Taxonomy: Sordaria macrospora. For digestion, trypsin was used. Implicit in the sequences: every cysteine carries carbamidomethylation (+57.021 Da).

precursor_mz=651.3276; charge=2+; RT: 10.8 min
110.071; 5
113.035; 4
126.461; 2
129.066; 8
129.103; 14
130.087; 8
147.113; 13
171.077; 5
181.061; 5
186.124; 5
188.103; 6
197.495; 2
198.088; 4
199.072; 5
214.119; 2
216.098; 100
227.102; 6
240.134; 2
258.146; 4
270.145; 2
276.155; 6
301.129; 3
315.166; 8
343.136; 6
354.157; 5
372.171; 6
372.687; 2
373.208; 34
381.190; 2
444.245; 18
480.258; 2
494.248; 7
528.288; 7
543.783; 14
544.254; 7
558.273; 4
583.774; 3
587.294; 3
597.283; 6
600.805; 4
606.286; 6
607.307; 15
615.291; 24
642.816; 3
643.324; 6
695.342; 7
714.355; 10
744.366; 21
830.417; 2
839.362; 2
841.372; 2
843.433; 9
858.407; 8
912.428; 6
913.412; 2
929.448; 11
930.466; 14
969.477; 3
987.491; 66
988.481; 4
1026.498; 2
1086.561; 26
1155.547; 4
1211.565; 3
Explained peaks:
y1 +K: 147.11
y2 +E: 276.16
y3 +P: 373.21
y4 +A: 444.25
y5 +Y: 607.31
y6 +H: 744.37
y6++: 372.69
y7 +V: 843.43
y8 +S: 930.47
y9 +G: 987.49
y9++: 494.25
y10 +V: 1086.56
y10++: 543.78
y11++ +N: 600.81
b2 +TN: 216.10
b3 +V: 315.17
b7: 695.34
b8 +Y: 858.41
b9 +A: 929.45
b10 +P: 1026.50
b11 +E: 1155.55
y1-H2O: 129.10
y1-NH3: 130.09
y2-H2O: 258.15
y9-H2O: 969.48
b2-H2O: 198.09
b2-NH3: 199.07
b9-NH3: 912.43
a2: 188.10
a8: 830.42
prec-NH3++: 642.82
int. NV-CO: 186.12
int. NV: 214.12
int. PE: 227.10
int. HY: 301.13
int. GSVH: 381.19
Imm-H: 110.07
ID: TNVGSVHYAPEK
Certainty: 99%
PTMs: none; Theoretical neutral mass: 1300.6412 Da; Precursor mass error: -0.4 ppm; Intensity explained: 77%; Protein's organism: Sordaria macrospora; Residues the ladder does not order: none